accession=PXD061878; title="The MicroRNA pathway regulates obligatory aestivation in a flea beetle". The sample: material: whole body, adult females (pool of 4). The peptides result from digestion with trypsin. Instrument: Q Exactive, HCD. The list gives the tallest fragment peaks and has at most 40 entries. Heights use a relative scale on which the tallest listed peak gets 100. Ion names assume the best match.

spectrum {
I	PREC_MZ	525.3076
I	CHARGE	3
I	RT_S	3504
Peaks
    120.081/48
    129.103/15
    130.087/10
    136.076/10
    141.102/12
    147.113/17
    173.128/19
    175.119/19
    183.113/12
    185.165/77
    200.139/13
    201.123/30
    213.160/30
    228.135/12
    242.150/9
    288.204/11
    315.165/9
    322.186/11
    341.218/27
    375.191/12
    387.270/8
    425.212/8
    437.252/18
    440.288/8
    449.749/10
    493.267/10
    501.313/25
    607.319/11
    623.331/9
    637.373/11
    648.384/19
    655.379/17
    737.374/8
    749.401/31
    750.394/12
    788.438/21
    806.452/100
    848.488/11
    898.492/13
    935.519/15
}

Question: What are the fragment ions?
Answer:
175.119 y1+ +R
288.204 y2+ +I
387.270 y3+ +V
501.313 y4+ +N
648.384 y5+ +F
806.452 y7+ +GT
213.160 b2+ +VI
341.218 b3+ +Q
440.288 b4+ +V
655.379 b6+ +NT
788.438 y7-H2O+
637.373 b6-H2O+
185.165 a2+
200.139 int QV-CO
228.135 int QV
242.150 int IQ
315.165 int VNT
120.081 Imm-F

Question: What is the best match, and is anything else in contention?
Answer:
1) VIQVNTIGTFNVIR - 99%

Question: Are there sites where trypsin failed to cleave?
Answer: There are none.

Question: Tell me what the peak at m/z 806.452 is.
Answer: The ion y7+ gives the peak at m/z 806.452; it corresponds to the last 7 residues (GTFNVIR), charge 1+.